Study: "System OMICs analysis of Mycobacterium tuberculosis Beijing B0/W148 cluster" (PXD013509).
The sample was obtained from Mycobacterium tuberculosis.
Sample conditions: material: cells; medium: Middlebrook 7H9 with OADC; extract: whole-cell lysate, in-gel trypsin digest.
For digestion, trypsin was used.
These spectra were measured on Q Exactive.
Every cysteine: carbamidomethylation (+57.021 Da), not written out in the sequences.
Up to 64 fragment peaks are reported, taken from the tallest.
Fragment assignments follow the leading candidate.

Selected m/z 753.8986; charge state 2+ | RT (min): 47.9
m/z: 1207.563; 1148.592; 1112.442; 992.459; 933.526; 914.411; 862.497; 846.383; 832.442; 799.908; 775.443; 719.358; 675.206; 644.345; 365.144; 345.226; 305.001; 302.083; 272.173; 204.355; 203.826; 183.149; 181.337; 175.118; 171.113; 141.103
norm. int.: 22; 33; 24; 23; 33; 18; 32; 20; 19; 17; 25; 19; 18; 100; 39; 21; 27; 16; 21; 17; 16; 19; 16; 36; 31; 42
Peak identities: 175.118 y1 +R, 775.443 y7, 933.526 y9 +AS, 1148.592 y12 +GGT, 171.113 b2 +VA
Putative IDs:
1. VASTGGTASGPVSFLR - 0.90
Modifications: none
Source protein: Vitamin B12-dependent ribonucleoside-diphosphate reductase (nrdZ, P9WH77)
Residues: 250-265
Observed mass: 1505.783 Da
Residues whose order the peaks leave open: V1-A2, S3-T4, G5-T7, A8-S9, G10-L15